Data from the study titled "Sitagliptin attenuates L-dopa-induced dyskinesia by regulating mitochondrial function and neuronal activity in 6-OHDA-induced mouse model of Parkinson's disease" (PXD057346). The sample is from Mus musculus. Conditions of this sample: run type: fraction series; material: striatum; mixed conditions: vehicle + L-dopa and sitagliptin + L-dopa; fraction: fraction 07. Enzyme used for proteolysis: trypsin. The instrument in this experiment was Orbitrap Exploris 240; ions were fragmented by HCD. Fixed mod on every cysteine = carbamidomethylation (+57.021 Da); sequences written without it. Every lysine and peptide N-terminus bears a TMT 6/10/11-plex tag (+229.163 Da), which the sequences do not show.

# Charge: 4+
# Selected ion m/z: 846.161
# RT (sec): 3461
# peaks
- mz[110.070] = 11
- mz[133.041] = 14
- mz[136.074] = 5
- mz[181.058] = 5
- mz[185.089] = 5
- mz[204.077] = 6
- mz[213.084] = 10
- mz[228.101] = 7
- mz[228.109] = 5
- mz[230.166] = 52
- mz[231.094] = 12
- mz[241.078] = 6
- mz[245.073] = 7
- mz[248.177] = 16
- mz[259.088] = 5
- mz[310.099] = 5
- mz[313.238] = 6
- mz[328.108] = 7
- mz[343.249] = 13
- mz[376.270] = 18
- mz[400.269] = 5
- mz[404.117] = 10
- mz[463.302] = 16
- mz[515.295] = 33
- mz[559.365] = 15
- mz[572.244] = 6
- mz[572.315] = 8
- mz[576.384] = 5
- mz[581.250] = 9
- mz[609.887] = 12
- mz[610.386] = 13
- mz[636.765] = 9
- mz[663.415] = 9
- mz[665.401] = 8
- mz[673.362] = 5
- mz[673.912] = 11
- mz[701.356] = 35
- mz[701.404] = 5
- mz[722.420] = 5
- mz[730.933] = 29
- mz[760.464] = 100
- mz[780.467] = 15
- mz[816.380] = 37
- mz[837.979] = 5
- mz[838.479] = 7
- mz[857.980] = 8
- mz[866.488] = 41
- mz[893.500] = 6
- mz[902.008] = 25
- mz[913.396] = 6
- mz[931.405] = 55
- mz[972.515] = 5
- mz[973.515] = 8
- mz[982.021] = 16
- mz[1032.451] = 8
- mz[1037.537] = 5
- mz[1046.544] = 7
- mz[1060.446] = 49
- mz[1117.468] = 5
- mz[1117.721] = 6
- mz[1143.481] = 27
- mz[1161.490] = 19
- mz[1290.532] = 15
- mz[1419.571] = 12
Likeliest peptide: IGDGEDDETEECAGDVNQTKPSLSK
Confidence: 99%
Modified residues: only the fixed ones | Calculated monoisotopic mass: 3380.6498 Da | Matched intensity: 89% | Bond coverage: 24 of 24 | Order not shown by the fragments: none
Assigned peaks: 133.041 (imm(C(cam))), 185.089 (PS internal), 213.084 (ET-H2O internal), 230.166 (intact tag), 231.094 (ET internal), 241.078 (EE-H2O internal), 245.073 (ED internal), 259.088 (EE internal), 343.249 (b1), 376.270 (y1), 400.269 (b2), 404.117 (CAGD internal), 463.302 (y2), 515.295 (b3), 559.365 (y6²⁺), 572.315 (b4), 576.384 (y3), 609.887 (y7²⁺), 610.386 (y7²⁺ isotope), 663.415 (y4), 665.401 (y8-NH3²⁺), 673.362 (a5), 673.912 (y8²⁺), 701.356 (b5), 701.404 (NQTK internal), 722.420 (y9-NH3²⁺), 730.933 (y9²⁺), 760.464 (y5), 780.467 (y10²⁺), 816.380 (b6), 837.979 (y11²⁺), 838.479 (y11²⁺ isotope), 857.980 (y12-NH3²⁺), 866.488 (y12²⁺), 893.500 (y13-NH3²⁺), 902.008 (y13²⁺), 913.396 (b7-H2O), 931.405 (b7), 973.515 (y14-NH3²⁺), 982.021 (y14²⁺), 1032.451 (a8), 1037.537 (y15-H2O²⁺), 1046.544 (y15²⁺), 1060.446 (b8), 1117.721 (y6), 1143.481 (b9-H2O), 1161.490 (b9), 1290.532 (b10), 1419.571 (b11)